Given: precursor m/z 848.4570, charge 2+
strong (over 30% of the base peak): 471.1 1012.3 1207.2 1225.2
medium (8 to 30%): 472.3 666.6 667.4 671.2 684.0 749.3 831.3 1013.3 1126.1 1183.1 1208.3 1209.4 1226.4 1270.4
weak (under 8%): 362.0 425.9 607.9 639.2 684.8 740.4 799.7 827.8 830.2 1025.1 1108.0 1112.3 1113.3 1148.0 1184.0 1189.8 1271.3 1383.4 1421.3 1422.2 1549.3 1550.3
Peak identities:
y4 471.1
y6 671.2
y9 1012.3
y10 1126.1
y11 1183.1
y12 1270.4
y13 1383.4
y14^2+ 749.3
b4 425.9
b7 684.0
b10 1025.1
b11 1112.3
b12 1225.2
b14 1421.3
y14-H2O^2+ 740.4
b12-H2O 1207.2
y9 isotope 1013.3
b11 isotope 1113.3
y11 isotope 1184.0
b12-H2O isotope 1208.3
b12 isotope 1226.4
y12 isotope 1271.3
b14 isotope 1422.2
Plausible peptides:
- VVNISGNPDESIPVQK [0.99]
Mods: none
Chemical formula: C73H122N20O26
Calculated mass: 1694.8839 Da
Precursor error: +9.2 ppm
Matched intensity: 82%
Bond coverage: 10 of 15
Taxon: Trichococcus patagoniensis
Measured neutral mass: 1694.899 Da

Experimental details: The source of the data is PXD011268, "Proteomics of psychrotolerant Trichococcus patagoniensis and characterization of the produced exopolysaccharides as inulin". The biological material was derived from Trichococcus patagoniensis. Conditions of this sample: strain: DSM 18806T; material: cells; treatment: growth at 0 °C; extract: French press lysate, in-gel tryptic digest; fraction: gel slice b. Proteins were proteolysed with trypsin. Instrument used: LTQ Orbitrap. Fragmentation used: CID. Fragment m/z values are accurate only to about 0.5.